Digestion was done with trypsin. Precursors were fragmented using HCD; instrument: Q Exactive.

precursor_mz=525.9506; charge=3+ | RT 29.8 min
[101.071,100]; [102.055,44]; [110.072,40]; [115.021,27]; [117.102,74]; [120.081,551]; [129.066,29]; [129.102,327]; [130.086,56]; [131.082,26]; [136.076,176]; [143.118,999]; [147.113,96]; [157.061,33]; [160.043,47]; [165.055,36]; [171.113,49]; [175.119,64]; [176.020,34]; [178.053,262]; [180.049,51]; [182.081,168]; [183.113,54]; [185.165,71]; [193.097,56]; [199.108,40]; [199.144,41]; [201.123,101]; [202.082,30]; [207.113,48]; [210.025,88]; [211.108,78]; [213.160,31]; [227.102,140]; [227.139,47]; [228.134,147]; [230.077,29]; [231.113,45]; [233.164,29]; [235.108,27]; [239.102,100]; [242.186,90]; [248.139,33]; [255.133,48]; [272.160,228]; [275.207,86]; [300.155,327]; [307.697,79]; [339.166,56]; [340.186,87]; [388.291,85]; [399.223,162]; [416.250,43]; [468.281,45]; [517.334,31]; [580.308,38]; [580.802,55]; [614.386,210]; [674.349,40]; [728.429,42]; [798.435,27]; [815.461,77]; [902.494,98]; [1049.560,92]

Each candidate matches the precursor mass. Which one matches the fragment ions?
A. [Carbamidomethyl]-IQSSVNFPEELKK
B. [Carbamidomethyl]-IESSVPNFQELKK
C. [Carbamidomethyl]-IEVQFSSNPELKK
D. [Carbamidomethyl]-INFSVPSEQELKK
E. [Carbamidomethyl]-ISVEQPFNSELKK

Candidate C.

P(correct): 90%
Fragment assignments: [(101.071, "imm Q"), (102.055, "imm E"), (120.081, "imm F"), (129.102, "y1-H2O"), (130.086, "y1-NH3"), (143.118, "a1"), (147.113, "y1"), (171.113, "b1"), (199.108, "int PE-CO"), (202.082, "int SN"), (207.113, "int FS-CO"), (227.102, "int PE"), (228.134, "int VQ"), (235.108, "int FS"), (242.186, "int LK"), (272.160, "a2"), (275.207, "y2"), (300.155, "b2"), (307.697, "y5(2+)"), (340.186, "int PEL"), (388.291, "y3"), (399.223, "b3"), (468.281, "int PELK"), (517.334, "y4"), (580.308, "y10-H2O(2+)"), (580.802, "y10-NH3(2+)"), (614.386, "y5"), (674.349, "b5"), (728.429, "y6"), (798.435, "y7-NH3"), (815.461, "y7"), (902.494, "y8"), (1049.560, "y9")]